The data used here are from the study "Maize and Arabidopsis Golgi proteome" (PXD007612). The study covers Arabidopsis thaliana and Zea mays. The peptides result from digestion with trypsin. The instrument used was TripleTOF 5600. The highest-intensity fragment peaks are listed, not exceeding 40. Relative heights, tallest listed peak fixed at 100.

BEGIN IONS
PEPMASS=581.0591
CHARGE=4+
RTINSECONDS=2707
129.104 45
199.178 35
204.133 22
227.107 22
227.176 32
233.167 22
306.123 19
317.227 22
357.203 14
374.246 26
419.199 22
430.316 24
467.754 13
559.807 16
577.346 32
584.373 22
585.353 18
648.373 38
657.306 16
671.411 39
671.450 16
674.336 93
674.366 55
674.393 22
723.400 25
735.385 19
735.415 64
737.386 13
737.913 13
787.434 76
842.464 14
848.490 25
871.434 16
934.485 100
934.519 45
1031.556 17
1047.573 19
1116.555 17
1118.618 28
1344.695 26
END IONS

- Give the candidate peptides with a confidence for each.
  {"IKDGENKVFSPEEISAM[Oxidation]ILGK": "high, 99%"}

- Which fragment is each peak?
  y1-H2O 129.104, y2 204.133, y3 317.227, b3 357.203, internal ISAM[Oxidation] 419.199, y4 430.316, b10(2+) 559.807, y5 577.346, y6 648.373, b6 657.306, y7-CH4SO 671.411, y7 735.415, b13(2+) 737.386, y8 848.490, b9 1031.556, b10 1118.618, b12 1344.695

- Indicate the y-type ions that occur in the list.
  y2, y3, y4, y5, y6, y7 and y8.

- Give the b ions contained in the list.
  b3, b6, b9, b10, b12 and b13.